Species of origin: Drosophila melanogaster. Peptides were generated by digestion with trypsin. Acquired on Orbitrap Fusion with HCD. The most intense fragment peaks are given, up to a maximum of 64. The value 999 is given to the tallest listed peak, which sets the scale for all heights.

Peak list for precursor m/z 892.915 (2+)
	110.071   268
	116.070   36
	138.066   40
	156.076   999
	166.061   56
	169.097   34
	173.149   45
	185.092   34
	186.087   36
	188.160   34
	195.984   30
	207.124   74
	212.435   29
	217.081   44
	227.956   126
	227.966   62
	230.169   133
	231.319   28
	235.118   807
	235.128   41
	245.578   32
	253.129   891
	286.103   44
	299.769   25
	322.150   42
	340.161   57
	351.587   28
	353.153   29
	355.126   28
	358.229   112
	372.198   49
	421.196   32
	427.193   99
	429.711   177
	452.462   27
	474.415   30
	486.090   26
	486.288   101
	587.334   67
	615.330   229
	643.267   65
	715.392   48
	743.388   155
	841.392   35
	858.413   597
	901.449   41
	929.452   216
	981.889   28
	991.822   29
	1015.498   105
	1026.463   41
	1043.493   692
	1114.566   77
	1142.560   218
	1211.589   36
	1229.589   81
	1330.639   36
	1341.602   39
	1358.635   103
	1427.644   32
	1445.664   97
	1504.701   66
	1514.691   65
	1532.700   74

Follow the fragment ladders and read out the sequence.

Precursor m/z 892.915, charge 2+, neutral mass 1783.815 Da.

Reading from the C-terminal end, the y series starts at water plus a proton (19.018):
y1 156.076: +137.058 = H
y2 253.129: +97.053 = P
y3 340.161: +87.032 = S
y4 427.193: +87.032 = S
y6 643.267: +216.074 = perhaps D + T, or E + S (order unknown)
Taking the last y ion from MH+ leaves 1141.56 = unidentified residues

Beginning at a proton (1.007), read the b ions from the N-terminus:
b1 358.229: +357.222 = Q with the terminal +229.16
b2 486.288: +128.059 = Q
b3 615.330: +129.042 = E
b4 743.388: +128.058 = Q
b5 858.413: +115.025 = D
b6 929.452: +71.039 = A
b7 1043.493: +114.041 = N
b8 1142.560: +99.067 = V
b9 1229.589: +87.029 = S
b10 1358.635: +129.046 = E
b11 1445.664: +87.029 = S
b12 1532.700: +87.036 = S
From the end of the b ladder to the whole peptide (MH+, less water): 234.11 = perhaps A + Y, or F + S, or H + P (order unknown)

The matched sequence, [TMT6plex]-QQEQDANVSESSPH, has a theoretical mass of 1783.818 Da.

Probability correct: 0.99
Peak annotations:
  156.08 y1
  253.13 y2
  235.12 y2-H2O
  1043.49 b7
  858.41 b5
  110.07 immonium H
  615.33 b3
  1142.56 b8
  929.45 b6
  743.39 b4
  230.17 tag ion
  358.23 b1
  1015.50 a7
  1358.64 b10
  486.29 b2
  427.19 y4
  1445.66 b11
  1229.59 b9
  1114.57 a8
  1532.70 b12
  587.33 a3
  1504.70 a12
  1514.69 b12-H2O
  643.27 y6
  340.16 y3
  715.39 a4
  217.08 internal SE
  322.15 y3-H2O
  1026.46 b7-NH3
  138.07 y1-H2O
  1341.60 b10-NH3
  1211.59 b9-H2O
  186.09 internal AN
  1330.64 a10
  841.39 b5-NH3
  185.09 internal SP